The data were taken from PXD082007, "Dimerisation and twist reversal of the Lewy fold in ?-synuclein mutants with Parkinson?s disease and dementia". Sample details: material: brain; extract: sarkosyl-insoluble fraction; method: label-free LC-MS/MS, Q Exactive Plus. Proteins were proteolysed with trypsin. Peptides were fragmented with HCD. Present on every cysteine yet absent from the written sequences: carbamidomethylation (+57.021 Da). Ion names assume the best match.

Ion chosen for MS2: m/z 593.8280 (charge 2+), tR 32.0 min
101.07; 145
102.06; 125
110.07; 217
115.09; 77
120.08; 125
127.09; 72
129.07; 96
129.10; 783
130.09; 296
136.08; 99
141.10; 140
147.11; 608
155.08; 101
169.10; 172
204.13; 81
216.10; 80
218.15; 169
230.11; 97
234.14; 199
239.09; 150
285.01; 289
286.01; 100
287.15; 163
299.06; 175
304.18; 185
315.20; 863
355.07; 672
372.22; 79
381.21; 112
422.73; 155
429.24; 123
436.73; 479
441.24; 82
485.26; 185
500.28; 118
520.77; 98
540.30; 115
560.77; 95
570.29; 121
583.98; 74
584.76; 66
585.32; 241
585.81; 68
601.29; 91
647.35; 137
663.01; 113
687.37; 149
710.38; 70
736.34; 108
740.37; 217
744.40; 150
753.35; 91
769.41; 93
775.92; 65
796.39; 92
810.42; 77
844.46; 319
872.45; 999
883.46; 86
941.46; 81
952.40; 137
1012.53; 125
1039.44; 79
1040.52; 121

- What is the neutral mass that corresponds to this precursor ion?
  It comes to 1185.641 Da, via (m/z − 1.00728) × 2.

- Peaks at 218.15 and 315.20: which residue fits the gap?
  The interval measures 97.05 and matches proline (P), residue mass 97.05.

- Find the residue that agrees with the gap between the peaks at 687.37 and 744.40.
  The gap equals 57.03 and corresponds to glycine (G), which has a residue mass of 57.02.

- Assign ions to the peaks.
  immonium Q: 101.07
immonium H: 110.07
immonium F: 120.08
y1-H2O: 129.10
y1-NH3: 130.09
int(PA-CO): 141.10
y1: 147.11
int(PA): 169.10
y2: 218.15
b2-NH3: 287.15
b2: 304.18
y3: 315.20
b7(2+): 436.73
b3: 441.24
b8(2+): 485.26
y5: 500.28
b9(2+): 520.77
b4: 540.30
parent-NH3(2+): 585.32
y6: 647.35
b5: 687.37
b6: 744.40
a7: 844.46
b7: 872.45

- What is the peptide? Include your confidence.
  FRHVFGQPAK
How sure: 0.99
Could also be: nothing close

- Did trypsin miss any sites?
  The chain stayed uncut after R2, which makes 1.